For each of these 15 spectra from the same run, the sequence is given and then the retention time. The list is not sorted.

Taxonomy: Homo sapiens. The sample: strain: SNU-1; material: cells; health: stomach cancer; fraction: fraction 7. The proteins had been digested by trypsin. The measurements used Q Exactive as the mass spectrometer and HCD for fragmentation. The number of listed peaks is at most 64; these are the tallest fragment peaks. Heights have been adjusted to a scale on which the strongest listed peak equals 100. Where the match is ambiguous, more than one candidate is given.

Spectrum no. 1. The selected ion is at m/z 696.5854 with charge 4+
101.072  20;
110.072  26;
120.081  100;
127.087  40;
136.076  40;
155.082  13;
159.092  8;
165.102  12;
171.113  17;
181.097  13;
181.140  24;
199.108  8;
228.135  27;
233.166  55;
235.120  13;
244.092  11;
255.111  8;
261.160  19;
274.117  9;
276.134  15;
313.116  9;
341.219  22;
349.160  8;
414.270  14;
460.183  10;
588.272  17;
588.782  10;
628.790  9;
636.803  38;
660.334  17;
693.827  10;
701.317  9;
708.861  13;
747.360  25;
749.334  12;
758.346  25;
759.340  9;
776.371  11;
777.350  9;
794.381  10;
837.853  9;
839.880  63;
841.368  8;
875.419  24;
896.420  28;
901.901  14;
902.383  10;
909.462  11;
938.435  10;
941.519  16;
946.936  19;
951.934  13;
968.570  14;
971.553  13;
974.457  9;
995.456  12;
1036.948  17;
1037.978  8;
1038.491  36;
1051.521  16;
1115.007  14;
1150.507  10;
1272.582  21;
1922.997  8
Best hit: IFQGSFGGPTLYENPHYQSPNMHR(+6.02)
Certainty: 99%
What each peak is:
Q immonium: 101.072
H immonium: 110.072
F immonium: 120.081
int GP-28: 127.087
Y immonium: 136.076
int GP: 155.082
int PT-28: 171.113
int PT-18: 181.097
y1: 181.140
int PT: 199.108
a2: 233.166
int PH: 235.120
int EN: 244.092
b2: 261.160
int FQ: 276.134
int NPH: 349.160
y9(2+): 588.272
y10(2+): 636.803
y5: 660.334
y11(2+): 693.827
y6: 747.360
y12-18(2+): 749.334
y12(2+): 758.346
b8-18: 776.371
b8-17: 777.350
b8: 794.381
y13(2+): 839.880
y7: 875.419
y14(2+): 896.420
y15-17(2+): 938.435
y15(2+): 946.936
b10-18: 974.457
y16(2+): 995.456
y8: 1038.491
y10: 1272.582
tR = 80.6 min

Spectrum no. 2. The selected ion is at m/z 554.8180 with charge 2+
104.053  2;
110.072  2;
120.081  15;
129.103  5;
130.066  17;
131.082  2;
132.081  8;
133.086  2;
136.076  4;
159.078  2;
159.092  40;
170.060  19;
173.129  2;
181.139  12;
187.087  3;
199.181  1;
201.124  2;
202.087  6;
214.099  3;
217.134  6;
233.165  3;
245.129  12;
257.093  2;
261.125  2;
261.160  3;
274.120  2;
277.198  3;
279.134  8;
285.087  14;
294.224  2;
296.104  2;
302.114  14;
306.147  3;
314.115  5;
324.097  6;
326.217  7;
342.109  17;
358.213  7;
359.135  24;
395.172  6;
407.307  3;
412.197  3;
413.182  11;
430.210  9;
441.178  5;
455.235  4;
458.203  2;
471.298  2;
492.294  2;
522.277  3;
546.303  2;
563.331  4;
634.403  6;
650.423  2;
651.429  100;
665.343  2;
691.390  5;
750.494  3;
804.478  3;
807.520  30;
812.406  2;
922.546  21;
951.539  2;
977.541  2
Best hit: WDGVPFILR(+6.02)
Certainty: 99%
What each peak is:
F immonium: 120.081
W immonium: 159.092
y1: 181.139
int PF-28: 217.134
int FI-28: 233.165
int PF: 245.129
int FI: 261.160
a2: 274.120
y2-17: 277.198
y2: 294.224
b2: 302.114
y5(2+): 326.217
int PFI: 358.213
b3: 359.135
y3: 407.307
a4: 430.210
b4: 458.203
int PFIL: 471.298
precursor-17(2+): 546.303
y5-17: 634.403
y5: 651.429
y6: 750.494
y7: 807.520
y8: 922.546
tR = 92.8 min

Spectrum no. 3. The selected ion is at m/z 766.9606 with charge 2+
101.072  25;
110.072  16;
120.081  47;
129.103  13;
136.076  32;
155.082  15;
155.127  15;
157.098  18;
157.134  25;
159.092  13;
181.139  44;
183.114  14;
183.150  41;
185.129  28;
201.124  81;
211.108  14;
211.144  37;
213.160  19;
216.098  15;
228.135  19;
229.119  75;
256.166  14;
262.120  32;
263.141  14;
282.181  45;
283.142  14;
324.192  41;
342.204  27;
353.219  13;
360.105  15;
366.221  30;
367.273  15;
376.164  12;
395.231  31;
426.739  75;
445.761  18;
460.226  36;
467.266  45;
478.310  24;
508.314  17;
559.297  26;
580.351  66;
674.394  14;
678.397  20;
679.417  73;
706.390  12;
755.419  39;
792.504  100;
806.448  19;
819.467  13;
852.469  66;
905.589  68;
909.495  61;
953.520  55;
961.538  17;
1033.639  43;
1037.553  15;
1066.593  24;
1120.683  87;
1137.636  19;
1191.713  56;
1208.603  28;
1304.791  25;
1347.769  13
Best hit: EVLASQLLVLTGQR(+6.02)
Certainty: 99%
What each peak is:
Q immonium: 101.072
int LA-28: 157.134
y1: 181.139
int LA: 185.129
a2: 201.124
b2-18: 211.108
int VL: 213.160
int SQ: 216.098
b2: 229.119
b3-18: 324.192
b3: 342.204
y3: 366.221
b4-18: 395.231
y4: 467.266
y9-18(2+): 508.314
y5: 580.351
y6: 679.417
y7: 792.504
y8: 905.589
y9: 1033.639
y10: 1120.683
y11: 1191.713
y12: 1304.791
tR = 91.9 min

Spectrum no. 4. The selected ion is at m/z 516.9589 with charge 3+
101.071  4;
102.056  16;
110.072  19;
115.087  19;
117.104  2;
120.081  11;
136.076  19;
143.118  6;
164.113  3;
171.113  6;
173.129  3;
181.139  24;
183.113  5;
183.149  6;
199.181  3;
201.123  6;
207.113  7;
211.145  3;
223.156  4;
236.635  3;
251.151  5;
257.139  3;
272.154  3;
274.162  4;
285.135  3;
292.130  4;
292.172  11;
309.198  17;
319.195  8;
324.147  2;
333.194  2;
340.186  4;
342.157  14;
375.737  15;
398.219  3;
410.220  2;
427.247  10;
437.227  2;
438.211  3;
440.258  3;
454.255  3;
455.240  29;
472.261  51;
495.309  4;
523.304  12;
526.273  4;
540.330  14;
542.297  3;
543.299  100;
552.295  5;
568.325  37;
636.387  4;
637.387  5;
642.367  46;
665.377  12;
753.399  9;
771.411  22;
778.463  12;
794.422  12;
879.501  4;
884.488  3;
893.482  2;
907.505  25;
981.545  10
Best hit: LGFHLPLEVAYQR(+6.02)
Certainty: 99%
What each peak is:
Q immonium: 101.071
E immonium: 102.056
H immonium: 110.072
F immonium: 120.081
Y immonium: 136.076
a2: 143.118
y1-17: 164.113
b2: 171.113
y1: 181.139
int LP-28: 183.149
int LP: 211.145
int HL-28: 223.156
y3(2+): 236.635
int HL: 251.151
int FH-28: 257.139
y4(2+): 272.154
int FH: 285.135
int YQ: 292.130
y2-17: 292.172
y2: 309.198
b6(2+): 333.194
int PLE: 340.186
int GFH: 342.157
int FHL: 398.219
a4: 427.247
b4-18: 437.227
b8(2+): 454.255
b4: 455.240
y3: 472.261
y4-17: 526.273
a5: 540.330
y4: 543.299
b5: 568.325
a6: 637.387
y5: 642.367
b6: 665.377
y6-18: 753.399
y6: 771.411
b7: 778.463
y7: 884.488
b8: 907.505
y8: 981.545
tR = 90.7 min

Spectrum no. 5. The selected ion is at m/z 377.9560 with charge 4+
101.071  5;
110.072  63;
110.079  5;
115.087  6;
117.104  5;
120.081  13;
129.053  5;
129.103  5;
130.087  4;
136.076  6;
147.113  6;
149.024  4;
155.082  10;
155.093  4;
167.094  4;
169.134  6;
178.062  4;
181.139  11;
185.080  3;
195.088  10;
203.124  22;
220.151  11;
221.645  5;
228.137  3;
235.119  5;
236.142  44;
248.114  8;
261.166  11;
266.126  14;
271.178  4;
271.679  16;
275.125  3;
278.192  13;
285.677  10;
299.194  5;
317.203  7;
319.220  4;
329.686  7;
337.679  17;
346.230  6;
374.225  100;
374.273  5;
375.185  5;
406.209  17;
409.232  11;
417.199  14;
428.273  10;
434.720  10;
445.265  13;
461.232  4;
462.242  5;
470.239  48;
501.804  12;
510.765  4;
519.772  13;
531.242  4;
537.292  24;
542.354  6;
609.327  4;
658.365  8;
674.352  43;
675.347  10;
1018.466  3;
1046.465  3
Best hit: GR(+6.02)PGPVAGHHQMPR(+6.02)
Certainty: 99%
What each peak is:
Q immonium: 101.071
H immonium: 110.072
int PG: 155.082
int GH-28: 167.094
y1: 181.139
int GH: 195.088
b2-17: 203.124
b2: 220.151
int VAG: 228.137
b5(2+): 236.142
y2-17: 261.166
int HQ: 266.126
int HH: 275.125
y2: 278.192
b6(2+): 285.677
b3-18: 299.194
b3: 317.203
y5(2+): 337.679
a4: 346.230
b4: 374.225
y6(2+): 406.209
y3: 409.232
y7(2+): 434.720
y8(2+): 470.239
y9(2+): 519.772
y4: 537.292
y5: 674.352
tR = 19.0 min

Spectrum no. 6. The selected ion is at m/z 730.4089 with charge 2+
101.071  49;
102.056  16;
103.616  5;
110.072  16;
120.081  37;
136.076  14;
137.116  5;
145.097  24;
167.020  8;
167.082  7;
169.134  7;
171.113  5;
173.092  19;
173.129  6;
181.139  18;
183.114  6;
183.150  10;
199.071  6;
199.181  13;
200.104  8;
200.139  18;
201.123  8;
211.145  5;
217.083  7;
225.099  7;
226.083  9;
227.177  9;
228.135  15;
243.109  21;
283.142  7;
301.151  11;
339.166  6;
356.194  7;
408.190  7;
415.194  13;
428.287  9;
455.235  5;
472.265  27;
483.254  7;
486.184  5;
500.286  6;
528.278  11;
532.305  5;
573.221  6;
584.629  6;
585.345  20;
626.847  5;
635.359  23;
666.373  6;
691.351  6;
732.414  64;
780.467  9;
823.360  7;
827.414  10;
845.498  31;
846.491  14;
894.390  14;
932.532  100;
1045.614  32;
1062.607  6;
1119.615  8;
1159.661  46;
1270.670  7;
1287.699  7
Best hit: TAQNLSIFLGSFR(+6.02)
Certainty: 90%
What each peak is:
Q immonium: 101.071
F immonium: 120.081
a2: 145.097
int LG: 171.113
b2: 173.092
int LS-28: 173.129
y1: 181.139
int LS-18: 183.114
int AQ: 200.104
int NL-28: 200.139
int LS: 201.123
int NL: 228.135
int QN: 243.109
b3-18: 283.142
b3: 301.151
int QNL: 356.194
b4: 415.194
y4-17: 455.235
y4: 472.265
a5: 500.286
b5: 528.278
y5: 585.345
y11-18(2+): 635.359
y6: 732.414
y7: 845.498
y8: 932.532
y9: 1045.614
y10: 1159.661
tR = 93.7 min

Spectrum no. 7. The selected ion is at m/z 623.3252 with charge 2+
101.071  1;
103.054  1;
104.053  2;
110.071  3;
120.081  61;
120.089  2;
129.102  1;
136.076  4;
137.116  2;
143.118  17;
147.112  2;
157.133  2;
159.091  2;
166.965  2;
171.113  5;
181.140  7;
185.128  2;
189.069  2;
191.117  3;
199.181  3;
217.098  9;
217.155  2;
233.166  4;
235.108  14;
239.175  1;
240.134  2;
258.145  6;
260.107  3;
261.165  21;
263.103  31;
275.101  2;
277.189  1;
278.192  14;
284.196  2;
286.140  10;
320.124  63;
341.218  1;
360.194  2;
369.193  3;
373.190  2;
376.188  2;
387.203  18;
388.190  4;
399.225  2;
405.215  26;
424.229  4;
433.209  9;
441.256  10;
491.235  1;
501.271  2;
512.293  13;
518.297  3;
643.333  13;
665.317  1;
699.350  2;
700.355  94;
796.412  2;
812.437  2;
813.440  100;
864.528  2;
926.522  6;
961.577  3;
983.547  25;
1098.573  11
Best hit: FDGILGMAYPR(+6.02)
Certainty: 99%
What each peak is:
M immonium: 104.053
F immonium: 120.081
Y immonium: 136.076
int GI-28: 143.118
int GI: 171.113
y1: 181.140
int GM: 189.069
a2: 235.108
int GMA: 260.107
y2-17: 261.165
b2: 263.103
y2: 278.192
int GIL: 284.196
int DGI: 286.140
b3: 320.124
int GILG: 341.218
int LGMA: 373.190
int DGIL: 399.225
a4: 405.215
y3-17: 424.229
b4: 433.209
y3: 441.256
y4: 512.293
y5: 643.333
y6: 700.355
y7-17: 796.412
y7: 813.440
y8: 926.522
y9: 983.547
y10: 1098.573
tR = 89.3 min

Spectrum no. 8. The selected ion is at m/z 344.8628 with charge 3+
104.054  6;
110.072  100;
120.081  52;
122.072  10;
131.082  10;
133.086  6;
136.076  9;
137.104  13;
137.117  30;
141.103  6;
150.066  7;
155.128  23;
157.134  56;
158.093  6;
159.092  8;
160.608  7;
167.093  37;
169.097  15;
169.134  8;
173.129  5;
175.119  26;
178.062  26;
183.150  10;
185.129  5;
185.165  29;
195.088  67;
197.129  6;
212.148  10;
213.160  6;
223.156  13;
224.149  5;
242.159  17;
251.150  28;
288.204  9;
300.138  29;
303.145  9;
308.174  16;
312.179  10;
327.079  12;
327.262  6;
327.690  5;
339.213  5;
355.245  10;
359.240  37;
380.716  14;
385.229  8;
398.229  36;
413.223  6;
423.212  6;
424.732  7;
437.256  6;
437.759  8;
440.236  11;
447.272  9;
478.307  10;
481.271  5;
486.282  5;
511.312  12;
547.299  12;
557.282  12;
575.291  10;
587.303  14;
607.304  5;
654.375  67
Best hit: ALGHPAMLSK(+8.01)
Certainty: 99%
What each peak is:
M immonium: 104.054
H immonium: 110.072
y1-18: 137.117
y1: 155.128
a2: 157.134
b2: 185.129
y2-18: 224.149
y2: 242.159
int PAM: 300.138
int LGH: 308.174
y6(2+): 327.690
y3: 355.245
int PAML: 413.223
y8(2+): 424.732
y9(2+): 481.271
y4: 486.282
b6: 547.299
y6: 654.375
tR = 28.4 min

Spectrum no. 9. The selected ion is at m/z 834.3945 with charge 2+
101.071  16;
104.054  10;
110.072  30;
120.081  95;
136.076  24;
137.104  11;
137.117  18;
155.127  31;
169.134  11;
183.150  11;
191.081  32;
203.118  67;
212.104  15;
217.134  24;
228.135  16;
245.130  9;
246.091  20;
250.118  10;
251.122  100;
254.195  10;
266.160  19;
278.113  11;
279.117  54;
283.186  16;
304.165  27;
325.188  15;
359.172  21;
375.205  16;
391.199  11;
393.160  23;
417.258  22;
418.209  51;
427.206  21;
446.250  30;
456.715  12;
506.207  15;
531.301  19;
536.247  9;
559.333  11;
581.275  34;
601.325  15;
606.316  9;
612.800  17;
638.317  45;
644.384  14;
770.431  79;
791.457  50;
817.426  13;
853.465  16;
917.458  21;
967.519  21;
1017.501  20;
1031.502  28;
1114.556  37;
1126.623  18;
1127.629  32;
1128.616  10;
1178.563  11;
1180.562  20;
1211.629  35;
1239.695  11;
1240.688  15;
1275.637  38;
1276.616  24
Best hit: FMNPFNM(+15.99)PNLYQK(+8.01)
Certainty: 99%
What each peak is:
Q immonium: 101.071
M immonium: 104.054
F immonium: 120.081
Y immonium: 136.076
y1-18: 137.117
y1: 155.127
int NP: 212.104
int PF-28: 217.134
int NL: 228.135
int PF: 245.130
int MN: 246.091
a2: 251.122
y2-17: 266.160
b2: 279.117
y2: 283.186
int PNL: 325.188
int NPF: 359.172
int NLY: 391.199
b3: 393.160
y3: 446.250
int PFNM(+15.99): 506.207
y4: 559.333
y9-17(2+): 581.275
y10-64(2+): 606.316
y10(2+): 638.317
y6: 770.431
y7-64: 853.465
y7: 917.458
y8: 1031.502
y10-64: 1211.629
y10: 1275.637
tR = 88.2 min

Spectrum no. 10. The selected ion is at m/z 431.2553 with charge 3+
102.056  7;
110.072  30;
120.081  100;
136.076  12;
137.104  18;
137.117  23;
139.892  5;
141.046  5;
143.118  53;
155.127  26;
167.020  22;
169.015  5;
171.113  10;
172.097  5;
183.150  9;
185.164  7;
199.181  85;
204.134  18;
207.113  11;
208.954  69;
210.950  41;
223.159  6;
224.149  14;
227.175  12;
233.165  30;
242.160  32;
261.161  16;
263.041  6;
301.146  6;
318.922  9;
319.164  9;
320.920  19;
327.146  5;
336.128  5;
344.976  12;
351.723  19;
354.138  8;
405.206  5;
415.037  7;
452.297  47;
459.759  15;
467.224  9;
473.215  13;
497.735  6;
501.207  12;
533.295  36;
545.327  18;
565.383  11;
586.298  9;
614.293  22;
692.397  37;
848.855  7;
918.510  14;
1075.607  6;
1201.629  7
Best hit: IIFSEHLPLSK(+8.01)
Certainty: 99%
What each peak is:
E immonium: 102.056
H immonium: 110.072
F immonium: 120.081
y1-18: 137.117
y1: 155.127
a2: 199.181
y2-18: 224.149
b2: 227.175
int IF-28: 233.165
y2: 242.160
int IF: 261.161
int SEH-18: 336.128
y6(2+): 351.723
int SEH: 354.138
y4: 452.297
y8(2+): 459.759
int SEHL: 467.224
int FSEH: 501.207
y9(2+): 533.295
y5: 565.383
y8: 918.510
tR = 76.3 min

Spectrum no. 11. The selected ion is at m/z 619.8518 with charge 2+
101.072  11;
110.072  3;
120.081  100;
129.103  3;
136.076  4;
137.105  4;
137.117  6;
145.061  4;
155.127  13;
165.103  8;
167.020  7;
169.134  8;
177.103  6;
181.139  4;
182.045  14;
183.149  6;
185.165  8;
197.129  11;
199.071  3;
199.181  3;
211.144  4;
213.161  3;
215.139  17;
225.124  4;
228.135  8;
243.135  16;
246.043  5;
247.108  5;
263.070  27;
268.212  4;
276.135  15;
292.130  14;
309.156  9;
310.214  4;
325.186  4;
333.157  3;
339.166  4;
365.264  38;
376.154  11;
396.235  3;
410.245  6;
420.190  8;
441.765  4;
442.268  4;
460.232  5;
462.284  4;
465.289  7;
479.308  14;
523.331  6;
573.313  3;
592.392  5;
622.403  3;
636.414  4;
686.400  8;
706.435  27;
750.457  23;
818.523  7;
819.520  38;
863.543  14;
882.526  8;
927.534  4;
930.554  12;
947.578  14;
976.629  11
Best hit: DM(+15.99)LINILTQR(+6.02)
Certainty: 90%
What each peak is:
Q immonium: 101.072
y1: 181.139
b2-64: 199.071
b2: 263.070
b3: 376.154
y3: 410.245
y4: 523.331
y5: 636.414
y6: 750.457
y7: 863.543
y8: 976.629
tR = 88.6 min

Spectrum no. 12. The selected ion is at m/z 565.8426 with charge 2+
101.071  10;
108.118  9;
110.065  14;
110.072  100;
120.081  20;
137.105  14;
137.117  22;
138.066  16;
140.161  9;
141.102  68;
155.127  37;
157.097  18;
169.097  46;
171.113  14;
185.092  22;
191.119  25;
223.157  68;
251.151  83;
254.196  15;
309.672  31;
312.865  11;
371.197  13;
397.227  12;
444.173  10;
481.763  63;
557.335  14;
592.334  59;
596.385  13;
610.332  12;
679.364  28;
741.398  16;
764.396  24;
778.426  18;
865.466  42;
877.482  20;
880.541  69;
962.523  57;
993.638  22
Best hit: HLANVTQLVK(+8.01)
Certainty: 99%
What each peak is:
Q immonium: 101.071
H immonium: 110.072
y1-18: 137.117
y1: 155.127
a2: 223.157
b2: 251.151
y2: 254.196
b6-18(2+): 309.672
precursor-17(2+): 557.335
y5: 596.385
b7: 764.396
b8: 877.482
y8: 880.541
y9: 993.638
tR = 48.6 min

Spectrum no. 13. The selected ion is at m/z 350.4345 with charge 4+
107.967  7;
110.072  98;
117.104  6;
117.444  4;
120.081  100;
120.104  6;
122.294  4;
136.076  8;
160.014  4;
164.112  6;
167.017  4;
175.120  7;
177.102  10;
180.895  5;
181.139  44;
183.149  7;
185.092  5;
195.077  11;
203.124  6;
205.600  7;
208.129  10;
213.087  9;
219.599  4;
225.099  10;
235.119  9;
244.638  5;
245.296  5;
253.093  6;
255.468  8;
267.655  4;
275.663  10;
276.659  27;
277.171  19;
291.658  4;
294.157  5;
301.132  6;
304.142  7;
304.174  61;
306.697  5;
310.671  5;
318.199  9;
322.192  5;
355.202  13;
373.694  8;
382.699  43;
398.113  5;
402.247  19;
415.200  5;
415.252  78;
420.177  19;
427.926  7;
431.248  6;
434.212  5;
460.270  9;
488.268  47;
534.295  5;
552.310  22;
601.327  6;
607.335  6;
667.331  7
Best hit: GGR(+6.02)PGGFPDHPHR(+6.02)
Certainty: 99%
What each peak is:
H immonium: 110.072
F immonium: 120.081
y1-17: 164.112
y1: 181.139
int PD-28: 185.092
y3(2+): 208.129
int PD: 213.087
int DH-28: 225.099
int HP: 235.119
b6(2+): 244.638
int DH: 253.093
y6(3+): 255.468
y4(2+): 276.659
b3: 277.171
y2: 318.199
y6-18(2+): 373.694
y6(2+): 382.699
y3: 415.252
b5: 431.248
a6: 460.270
b6: 488.268
y4: 552.310
y5: 667.331
tR = 18.7 min

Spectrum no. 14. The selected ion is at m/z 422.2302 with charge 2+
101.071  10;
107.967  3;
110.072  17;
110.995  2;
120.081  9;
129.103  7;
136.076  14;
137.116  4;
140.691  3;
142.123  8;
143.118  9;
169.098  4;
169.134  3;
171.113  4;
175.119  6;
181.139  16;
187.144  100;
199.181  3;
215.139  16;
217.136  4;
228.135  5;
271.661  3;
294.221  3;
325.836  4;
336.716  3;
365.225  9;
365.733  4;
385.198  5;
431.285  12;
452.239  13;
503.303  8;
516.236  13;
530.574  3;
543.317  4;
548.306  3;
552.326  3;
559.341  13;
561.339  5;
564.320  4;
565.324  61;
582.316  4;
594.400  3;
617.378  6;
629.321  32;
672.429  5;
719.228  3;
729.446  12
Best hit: TILMM(+15.99)GR(+6.02)
Certainty: 95%
What each peak is:
y1: 181.139
a2: 187.144
b2: 215.139
y3: 385.198
y4-64: 452.239
y4: 516.236
y5-64: 565.324
y5: 629.321
tR = 30.1 min

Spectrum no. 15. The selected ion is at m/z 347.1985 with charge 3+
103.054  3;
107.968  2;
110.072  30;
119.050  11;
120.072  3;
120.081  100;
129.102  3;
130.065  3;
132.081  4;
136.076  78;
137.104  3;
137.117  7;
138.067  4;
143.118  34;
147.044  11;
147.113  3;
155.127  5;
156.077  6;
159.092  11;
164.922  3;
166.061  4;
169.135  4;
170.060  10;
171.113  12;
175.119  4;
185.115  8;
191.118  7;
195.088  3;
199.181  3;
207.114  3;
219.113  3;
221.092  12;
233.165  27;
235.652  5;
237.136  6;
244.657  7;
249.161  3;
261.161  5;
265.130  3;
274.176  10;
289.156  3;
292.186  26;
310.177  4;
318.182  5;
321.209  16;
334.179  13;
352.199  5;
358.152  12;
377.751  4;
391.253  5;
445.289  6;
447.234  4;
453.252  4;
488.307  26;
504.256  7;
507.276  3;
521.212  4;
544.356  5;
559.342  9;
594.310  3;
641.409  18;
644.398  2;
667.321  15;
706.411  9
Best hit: YGLFAPVHK(+8.01)
Certainty: 99%
What each peak is:
H immonium: 110.072
F immonium: 120.081
Y immonium: 136.076
y1-18: 137.117
int GL-28: 143.118
y1: 155.127
int GL: 171.113
int FA-28: 191.118
int FA: 219.113
b2: 221.092
int LF-28: 233.165
int VH: 237.136
y4(2+): 244.657
int LF: 261.161
y2-18: 274.176
y2: 292.186
int GLF: 318.182
b3: 334.179
y3: 391.253
y4: 488.307
y5: 559.342
y6: 706.411
tR = 52.6 min